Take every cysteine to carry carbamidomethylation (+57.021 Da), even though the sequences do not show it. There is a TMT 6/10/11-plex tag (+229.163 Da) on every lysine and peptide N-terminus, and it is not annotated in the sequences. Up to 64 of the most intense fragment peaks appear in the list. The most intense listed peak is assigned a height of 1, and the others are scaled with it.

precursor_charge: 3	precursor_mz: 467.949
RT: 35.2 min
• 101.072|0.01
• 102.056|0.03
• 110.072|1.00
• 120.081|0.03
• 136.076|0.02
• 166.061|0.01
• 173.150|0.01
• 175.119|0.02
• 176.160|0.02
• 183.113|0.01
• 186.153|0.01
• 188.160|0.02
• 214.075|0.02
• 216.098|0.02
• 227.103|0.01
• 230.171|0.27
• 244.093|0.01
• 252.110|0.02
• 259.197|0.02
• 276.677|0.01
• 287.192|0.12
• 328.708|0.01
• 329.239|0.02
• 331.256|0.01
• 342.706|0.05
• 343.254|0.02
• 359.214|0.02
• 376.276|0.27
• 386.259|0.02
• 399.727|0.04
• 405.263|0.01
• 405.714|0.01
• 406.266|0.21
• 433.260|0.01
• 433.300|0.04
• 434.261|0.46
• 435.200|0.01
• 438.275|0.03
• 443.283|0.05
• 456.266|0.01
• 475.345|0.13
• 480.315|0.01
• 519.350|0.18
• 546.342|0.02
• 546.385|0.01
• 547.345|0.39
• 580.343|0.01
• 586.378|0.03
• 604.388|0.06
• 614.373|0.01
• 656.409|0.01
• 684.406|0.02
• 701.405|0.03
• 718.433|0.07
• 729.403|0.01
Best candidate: GFLHNEVK - 99%
Modifications: only the fixed ones; Matched intensity: 87%; Bond coverage: 7 of 7; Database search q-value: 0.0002; From protein: Proteoglycan 4 (Prg4, Q9JM99); Protein positions: 981-988; Neutral mass: 1400.825 Da; Residues the ladder does not order: none
Identified fragments: 102.056 [Imm-E] | 110.072 [Imm-H] | 120.081 [Imm-F] | 216.098 [int NE-CO] | 230.171 [cleaved tag] | 244.093 [int NE] | 252.110 [int HN] | 259.197 [a1+] | 287.192 [b1+] | 342.706 [b4++] | 376.276 [y1+] | 399.727 [b5++] | 406.266 [a2+] | 434.261 [b2+] | 475.345 [y2+] | 519.350 [a3+] | 547.345 [b3+] | 586.378 [y3-H2O+] | 604.388 [y3+] | 656.409 [a4+] | 684.406 [b4+] | 701.405 [y4-NH3+] | 718.433 [y4+]

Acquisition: This one is from Mus musculus. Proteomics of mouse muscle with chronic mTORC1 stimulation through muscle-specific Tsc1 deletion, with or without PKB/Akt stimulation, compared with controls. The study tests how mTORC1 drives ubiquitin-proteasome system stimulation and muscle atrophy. Sample conditions: material: skeletal muscle. The peptides come from proteins digested with trypsin. For these measurements the instrument was Q Exactive HF.